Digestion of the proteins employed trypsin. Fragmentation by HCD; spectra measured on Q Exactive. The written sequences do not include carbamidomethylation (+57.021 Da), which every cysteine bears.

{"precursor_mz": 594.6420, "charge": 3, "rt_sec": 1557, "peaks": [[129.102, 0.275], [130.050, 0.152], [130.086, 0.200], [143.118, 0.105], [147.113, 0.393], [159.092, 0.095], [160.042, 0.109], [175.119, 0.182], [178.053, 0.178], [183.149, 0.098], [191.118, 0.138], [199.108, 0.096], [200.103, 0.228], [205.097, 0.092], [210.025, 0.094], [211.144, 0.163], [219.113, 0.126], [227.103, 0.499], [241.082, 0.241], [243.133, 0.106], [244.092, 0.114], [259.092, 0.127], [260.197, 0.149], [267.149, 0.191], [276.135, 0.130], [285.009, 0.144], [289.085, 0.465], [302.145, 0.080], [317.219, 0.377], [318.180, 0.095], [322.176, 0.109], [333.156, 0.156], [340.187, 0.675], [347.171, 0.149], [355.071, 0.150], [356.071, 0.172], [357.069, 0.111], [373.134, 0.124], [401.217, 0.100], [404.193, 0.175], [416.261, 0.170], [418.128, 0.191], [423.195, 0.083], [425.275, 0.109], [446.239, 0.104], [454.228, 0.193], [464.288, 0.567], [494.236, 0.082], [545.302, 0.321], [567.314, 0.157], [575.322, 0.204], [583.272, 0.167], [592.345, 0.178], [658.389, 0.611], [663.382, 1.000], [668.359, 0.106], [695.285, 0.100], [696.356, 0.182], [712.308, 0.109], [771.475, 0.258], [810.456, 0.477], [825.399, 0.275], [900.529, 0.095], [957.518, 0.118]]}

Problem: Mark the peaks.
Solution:
m/z 147.113: y1
m/z 260.197: y2
m/z 317.219: y3
m/z 464.288: y4
m/z 592.345: y5
m/z 663.382: y6
m/z 810.456: y7
m/z 957.518: y8
m/z 211.144: b2
m/z 340.187: b3
m/z 567.314: b5
m/z 696.356: b6
m/z 825.399: b7
m/z 129.102: y1-H2O
m/z 130.086: y1-NH3
m/z 575.322: y5-NH3
m/z 322.176: b3-H2O
m/z 183.149: a2
m/z 668.359: a6
m/z 191.118: internal-FA-CO
m/z 199.108: internal-PE-CO
m/z 200.103: internal-AQ
m/z 205.097: internal-FG
m/z 219.113: internal-FA
m/z 227.103: internal-PE
m/z 241.082: internal-EE-H2O
m/z 243.133: internal-EL
m/z 244.092: internal-NE
m/z 259.092: internal-EE
m/z 276.135: internal-QF
m/z 318.180: internal-FGI
m/z 333.156: internal-QFG
m/z 347.171: internal-FAQ
m/z 373.134: internal-NEE
m/z 404.193: internal-AQFG
m/z 446.239: internal-QFGI
m/z 454.228: internal-PELN
m/z 494.236: internal-FFAQ
m/z 583.272: internal-PELNE

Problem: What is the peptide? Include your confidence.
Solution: {"LPELNEEFFAQFGIK": "99%"}

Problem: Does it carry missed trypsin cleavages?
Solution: No site was missed.